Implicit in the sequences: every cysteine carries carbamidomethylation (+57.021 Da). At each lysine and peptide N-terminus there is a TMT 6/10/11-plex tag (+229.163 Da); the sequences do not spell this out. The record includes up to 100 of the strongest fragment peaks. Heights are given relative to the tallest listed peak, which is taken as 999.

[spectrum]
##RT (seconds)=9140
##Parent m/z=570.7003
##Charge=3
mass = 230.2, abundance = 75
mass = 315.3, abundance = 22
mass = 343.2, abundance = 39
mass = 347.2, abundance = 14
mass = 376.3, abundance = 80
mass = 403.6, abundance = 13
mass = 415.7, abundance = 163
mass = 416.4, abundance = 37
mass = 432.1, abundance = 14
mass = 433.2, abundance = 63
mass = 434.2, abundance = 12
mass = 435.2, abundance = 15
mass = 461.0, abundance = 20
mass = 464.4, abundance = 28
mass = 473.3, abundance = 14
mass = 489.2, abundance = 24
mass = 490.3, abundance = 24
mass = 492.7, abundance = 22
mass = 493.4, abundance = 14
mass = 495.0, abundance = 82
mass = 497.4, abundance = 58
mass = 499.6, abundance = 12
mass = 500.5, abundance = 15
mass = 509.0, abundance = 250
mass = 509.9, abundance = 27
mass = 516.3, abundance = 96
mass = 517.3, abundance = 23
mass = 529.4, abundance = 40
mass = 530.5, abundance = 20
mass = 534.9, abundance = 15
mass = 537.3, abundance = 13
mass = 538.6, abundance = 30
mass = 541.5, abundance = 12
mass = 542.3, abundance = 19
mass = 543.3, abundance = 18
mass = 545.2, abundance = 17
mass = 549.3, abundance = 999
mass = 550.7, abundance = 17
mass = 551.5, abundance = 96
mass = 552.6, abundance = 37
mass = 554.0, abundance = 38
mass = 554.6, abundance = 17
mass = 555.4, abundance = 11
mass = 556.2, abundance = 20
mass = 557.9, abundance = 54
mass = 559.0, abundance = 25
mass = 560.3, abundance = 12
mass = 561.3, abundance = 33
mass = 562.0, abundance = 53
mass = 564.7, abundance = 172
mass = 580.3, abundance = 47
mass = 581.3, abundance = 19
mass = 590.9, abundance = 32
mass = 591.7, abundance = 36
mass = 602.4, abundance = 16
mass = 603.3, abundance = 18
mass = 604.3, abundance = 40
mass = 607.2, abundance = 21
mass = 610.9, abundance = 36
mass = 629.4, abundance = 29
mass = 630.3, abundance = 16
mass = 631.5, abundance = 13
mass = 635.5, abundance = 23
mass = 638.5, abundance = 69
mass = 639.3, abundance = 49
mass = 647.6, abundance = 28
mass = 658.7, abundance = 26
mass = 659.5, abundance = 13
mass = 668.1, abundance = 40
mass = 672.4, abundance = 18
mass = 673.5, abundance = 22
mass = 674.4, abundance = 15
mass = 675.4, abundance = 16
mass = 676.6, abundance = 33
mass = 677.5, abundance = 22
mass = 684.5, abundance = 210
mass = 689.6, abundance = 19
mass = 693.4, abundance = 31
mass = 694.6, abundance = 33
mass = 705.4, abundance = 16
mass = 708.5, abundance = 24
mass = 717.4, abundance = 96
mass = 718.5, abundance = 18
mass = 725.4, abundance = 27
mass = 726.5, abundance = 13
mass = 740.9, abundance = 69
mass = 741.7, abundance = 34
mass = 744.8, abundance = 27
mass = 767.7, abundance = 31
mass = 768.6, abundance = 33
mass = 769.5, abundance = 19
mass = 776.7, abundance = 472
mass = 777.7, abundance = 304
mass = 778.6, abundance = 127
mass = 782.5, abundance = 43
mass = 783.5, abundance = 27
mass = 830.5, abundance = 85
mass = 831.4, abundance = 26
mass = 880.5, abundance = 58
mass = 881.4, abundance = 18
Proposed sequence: IFNLYPKK 99%
Mods: only the fixed ones | Precursor error: -3.4 ppm | Explained intensity: 18% | Cleavages seen: 5 of 7 | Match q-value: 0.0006 | Organism: Rattus norvegicus | Order not shown by the fragments: F2-N3, P6-K7
What each peak is:
ion	m/z
a1	315.3
b1	343.2
y1	376.3
y3(2+)	415.7
parent-H2O(3+)	564.7
b3	604.3
y7(2+)	684.5
b4	717.4
b4 13C	718.5
y3	830.5
y3 13C	831.4
b5	880.5
b5 13C	881.4

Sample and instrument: The specimen is from Rattus norvegicus. Conditions of this sample: strain: Han Wistar (RjHan:WI); time: 12 weeks on diet; diet: CDAA and CSAA animals mixed in one TMT plex. The digesting enzyme was trypsin. Mass spectrometer Orbitrap Fusion Lumos, fragmentation CID. Fragment m/z values are accurate only to about 0.5.